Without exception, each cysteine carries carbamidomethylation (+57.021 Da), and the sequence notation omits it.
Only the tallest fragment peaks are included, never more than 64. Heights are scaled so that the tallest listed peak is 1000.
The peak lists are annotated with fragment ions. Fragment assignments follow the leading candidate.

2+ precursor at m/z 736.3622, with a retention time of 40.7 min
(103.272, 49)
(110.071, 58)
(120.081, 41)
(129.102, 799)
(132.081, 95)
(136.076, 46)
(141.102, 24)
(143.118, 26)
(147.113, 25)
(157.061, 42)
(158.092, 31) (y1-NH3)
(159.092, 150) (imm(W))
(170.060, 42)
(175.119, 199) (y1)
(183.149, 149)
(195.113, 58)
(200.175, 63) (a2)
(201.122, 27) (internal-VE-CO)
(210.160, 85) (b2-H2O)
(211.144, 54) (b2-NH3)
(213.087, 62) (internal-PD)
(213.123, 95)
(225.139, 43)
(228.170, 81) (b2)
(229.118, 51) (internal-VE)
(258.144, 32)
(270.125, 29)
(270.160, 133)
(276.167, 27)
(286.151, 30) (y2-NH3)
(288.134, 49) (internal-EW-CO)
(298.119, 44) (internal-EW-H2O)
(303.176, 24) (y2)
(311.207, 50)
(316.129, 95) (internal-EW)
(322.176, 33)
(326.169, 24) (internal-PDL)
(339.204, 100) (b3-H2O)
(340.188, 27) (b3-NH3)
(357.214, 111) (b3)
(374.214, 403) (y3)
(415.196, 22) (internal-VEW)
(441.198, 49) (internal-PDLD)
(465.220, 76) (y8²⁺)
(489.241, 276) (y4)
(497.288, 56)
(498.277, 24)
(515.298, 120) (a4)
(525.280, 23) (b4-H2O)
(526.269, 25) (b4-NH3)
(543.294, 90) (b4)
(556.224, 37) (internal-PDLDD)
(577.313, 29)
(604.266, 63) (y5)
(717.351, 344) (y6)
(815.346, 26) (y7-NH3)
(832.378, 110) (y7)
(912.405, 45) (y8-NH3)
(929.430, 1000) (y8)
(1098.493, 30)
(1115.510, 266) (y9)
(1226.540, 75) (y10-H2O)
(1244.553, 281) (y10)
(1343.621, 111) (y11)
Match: KVEWPDLDDAQR
Match confidence: 99%
Modified residues: none; Chemical formula: C64H98N18O22; Calculated monoisotopic mass: 1470.7103 Da; Precursor error: -0.3 ppm; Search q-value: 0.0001; From protein: Peptidase B (pepB, P58473); Neutral mass: 1470.710 Da; Residues the ladder does not order: none

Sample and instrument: In terms of species, the sample is from Escherichia coli. Proteolytic enzyme: trypsin. Instrument = Q Exactive; fragmentation = HCD.